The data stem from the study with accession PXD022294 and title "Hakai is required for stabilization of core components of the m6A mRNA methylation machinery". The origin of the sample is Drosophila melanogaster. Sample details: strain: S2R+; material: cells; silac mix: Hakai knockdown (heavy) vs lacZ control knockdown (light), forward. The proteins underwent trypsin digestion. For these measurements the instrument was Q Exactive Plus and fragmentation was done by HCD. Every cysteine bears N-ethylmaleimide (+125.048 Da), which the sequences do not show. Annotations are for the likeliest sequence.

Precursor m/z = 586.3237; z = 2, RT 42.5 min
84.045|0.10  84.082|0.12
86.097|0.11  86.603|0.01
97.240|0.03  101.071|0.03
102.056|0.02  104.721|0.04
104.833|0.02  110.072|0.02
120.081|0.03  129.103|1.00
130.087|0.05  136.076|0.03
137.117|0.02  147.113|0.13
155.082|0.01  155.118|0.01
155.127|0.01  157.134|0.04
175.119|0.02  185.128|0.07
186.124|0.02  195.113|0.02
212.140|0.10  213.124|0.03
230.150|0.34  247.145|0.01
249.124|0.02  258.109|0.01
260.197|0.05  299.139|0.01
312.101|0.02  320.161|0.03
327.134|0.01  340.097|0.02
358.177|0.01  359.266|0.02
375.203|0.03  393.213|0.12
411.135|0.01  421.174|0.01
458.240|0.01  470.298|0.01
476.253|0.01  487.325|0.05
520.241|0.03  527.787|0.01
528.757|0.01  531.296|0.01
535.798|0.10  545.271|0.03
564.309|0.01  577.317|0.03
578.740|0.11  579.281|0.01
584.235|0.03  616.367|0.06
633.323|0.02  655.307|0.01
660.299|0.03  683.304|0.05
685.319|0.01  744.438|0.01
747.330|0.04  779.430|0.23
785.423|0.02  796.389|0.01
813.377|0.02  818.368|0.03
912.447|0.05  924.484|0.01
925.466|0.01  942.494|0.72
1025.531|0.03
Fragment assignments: 147.113 (y1 +K), 260.197 (y2 +I), 359.266 (y3 +V), 487.325 (y4 +Q), 616.367 (y5 +E), 779.430 (y6 +Y), 942.494 (y7 +Y), 535.798 (y8++ +K), 230.150 (b2 +TK), 393.213 (b3 +Y), 685.319 (b5 +YE), 813.377 (b6 +Q), 912.447 (b7 +V), 1025.531 (b8 +I), 129.103 (y1-H2O), 130.087 (y1-NH3), 470.298 (y4-NH3), 924.484 (y7-H2O), 925.466 (y7-NH3), 212.140 (b2-H2O), 213.124 (b2-NH3), 375.203 (b3-H2O), 577.317 (precursor-H2O++), 258.109 (EQ internal), 299.139 (YY-CO internal), 327.134 (YY internal), 421.174 (YEQ internal), 520.241 (YEQV internal), 584.235 (YYEQ internal), 84.045 (immonium E-H2O), 84.082 (immonium K-NH3), 86.097 (immonium L/I), 101.071 (immonium Q), 102.056 (immonium E), 136.076 (immonium Y)
Sequence: TKYYEQVIK [0.99]
Mods: none | Monoisotopic mass: 1170.6285 Da | Precursor error: +3.7 ppm | Explained intensity: 80% | Backbone bonds with an ion: 8 of 8 | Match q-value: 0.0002 | Source protein: Tyrosine--tRNA ligase (TyrRS, Q9VV60) | Stretches of unproven order: none